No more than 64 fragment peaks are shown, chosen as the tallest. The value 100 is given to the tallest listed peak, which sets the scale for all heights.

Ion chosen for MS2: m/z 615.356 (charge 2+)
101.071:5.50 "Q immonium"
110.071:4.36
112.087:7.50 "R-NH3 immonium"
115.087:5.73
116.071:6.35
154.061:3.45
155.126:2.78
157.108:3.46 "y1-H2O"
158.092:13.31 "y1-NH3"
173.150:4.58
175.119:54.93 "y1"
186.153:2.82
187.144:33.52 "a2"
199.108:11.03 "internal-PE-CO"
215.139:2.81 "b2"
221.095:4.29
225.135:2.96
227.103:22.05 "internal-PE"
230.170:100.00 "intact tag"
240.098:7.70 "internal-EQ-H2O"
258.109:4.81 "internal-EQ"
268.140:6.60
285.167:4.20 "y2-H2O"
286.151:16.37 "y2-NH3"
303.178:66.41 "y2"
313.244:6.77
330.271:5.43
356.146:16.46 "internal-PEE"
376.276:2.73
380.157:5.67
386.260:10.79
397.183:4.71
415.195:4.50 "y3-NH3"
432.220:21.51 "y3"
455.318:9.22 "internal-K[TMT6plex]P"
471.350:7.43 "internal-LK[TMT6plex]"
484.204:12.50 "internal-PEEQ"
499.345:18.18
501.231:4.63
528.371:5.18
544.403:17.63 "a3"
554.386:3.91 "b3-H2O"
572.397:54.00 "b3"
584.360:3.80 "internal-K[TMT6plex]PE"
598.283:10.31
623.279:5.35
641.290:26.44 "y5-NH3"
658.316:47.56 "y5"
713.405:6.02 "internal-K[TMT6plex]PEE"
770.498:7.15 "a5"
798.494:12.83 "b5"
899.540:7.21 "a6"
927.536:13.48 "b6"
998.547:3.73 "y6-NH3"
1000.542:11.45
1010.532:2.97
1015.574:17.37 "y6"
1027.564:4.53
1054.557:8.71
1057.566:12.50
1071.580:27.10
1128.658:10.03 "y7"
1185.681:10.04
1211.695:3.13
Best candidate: TLK[TMT6plex]PEEQR
Probability: 99%
Alternative assignments: none in contention
Formula: C50[13C]4H93N14[15N]O17 | Monoisotopic mass: 1228.6978 Da | Bond coverage: 6 of 7 | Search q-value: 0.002 | Protein: Plectin (PLEC, Q15149) | Residues: 1053-1060 | Protein's organism: Homo sapiens | Precursor neutral mass: 1228.697 Da

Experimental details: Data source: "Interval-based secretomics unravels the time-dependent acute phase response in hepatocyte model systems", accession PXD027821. In terms of species, the sample is from Homo sapiens. The sample: material: secretome (cell culture supernatant). The enzyme used for digestion was trypsin. The experiment used Q Exactive as its mass spectrometer.